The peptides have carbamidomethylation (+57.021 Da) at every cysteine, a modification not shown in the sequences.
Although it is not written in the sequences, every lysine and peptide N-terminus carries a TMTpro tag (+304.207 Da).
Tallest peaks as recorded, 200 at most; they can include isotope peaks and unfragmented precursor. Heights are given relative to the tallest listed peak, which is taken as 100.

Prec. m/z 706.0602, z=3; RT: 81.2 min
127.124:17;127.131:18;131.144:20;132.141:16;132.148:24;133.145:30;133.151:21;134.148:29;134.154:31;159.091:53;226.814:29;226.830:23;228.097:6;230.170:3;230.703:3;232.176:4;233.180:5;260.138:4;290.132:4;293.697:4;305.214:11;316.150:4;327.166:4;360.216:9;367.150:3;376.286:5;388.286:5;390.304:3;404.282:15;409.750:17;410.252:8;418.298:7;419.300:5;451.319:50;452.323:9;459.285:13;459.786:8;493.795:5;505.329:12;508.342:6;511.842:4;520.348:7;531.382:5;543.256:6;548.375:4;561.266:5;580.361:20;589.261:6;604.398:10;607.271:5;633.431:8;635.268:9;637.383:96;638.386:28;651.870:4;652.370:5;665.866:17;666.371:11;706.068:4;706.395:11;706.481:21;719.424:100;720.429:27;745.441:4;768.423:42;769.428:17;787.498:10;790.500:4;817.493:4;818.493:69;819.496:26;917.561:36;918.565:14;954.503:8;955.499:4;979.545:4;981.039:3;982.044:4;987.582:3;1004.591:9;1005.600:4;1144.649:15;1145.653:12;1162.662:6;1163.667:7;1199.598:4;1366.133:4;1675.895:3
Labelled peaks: y1 +K at 451.319, y2 +E at 580.361, y3 +G at 637.383, y4 +M at 768.423, y5 +W at 954.503, y8 +SGT at 1199.598, b1 +V at 404.282, b2 +T at 505.329, b3 +V at 604.398, b4 +D at 719.424, b5 +V at 818.493, b6 +V at 917.561, b7 +S at 1004.591, b9 +GT at 1162.662, b9-H2O at 1144.649, a1 at 376.286, a5 at 790.500, internal TVD at 316.150, Imm-W at 159.091, intact tag at 305.214, tag reporter at 127.124, tag reporter at 127.131, tag reporter at 131.144, tag reporter at 132.141, tag reporter at 132.148, tag reporter at 133.145, tag reporter at 133.151, tag reporter at 134.148, tag reporter at 134.154, y1 isotope at 452.323, y3 isotope at 638.386, b4 isotope at 720.429, y4 isotope at 769.428, b5 isotope at 819.496, b6 isotope at 918.565, y5 isotope at 955.499, b7 isotope at 1005.600, b9-H2O isotope at 1145.653, b9 isotope at 1163.667
Potential peptides:
1. VTVDVVSGTWMGEK, probability 99%
Mods: only the fixed ones; Formula: C82[13C]14H156N18[15N]4O28S; Calculated monoisotopic mass: 2115.1531 Da; Mass error: +2.7 ppm; Explained intensity: 73%; Cleavages seen: 12 of 13; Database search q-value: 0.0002; Taxon: Bdellovibrio bacteriovorus; Neutral mass: 2115.159 Da; Residues whose order the peaks leave open: G8-T9

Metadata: The sample was obtained from Bdellovibrio bacteriovorus HD100. Sample conditions: strain: HD100 and K-12 MG1655; material: cell pellet; genotype: wild type; medium: Ca/HEPES buffer. Protease for the digest: trypsin. Which instrument? Orbitrap Fusion Lumos.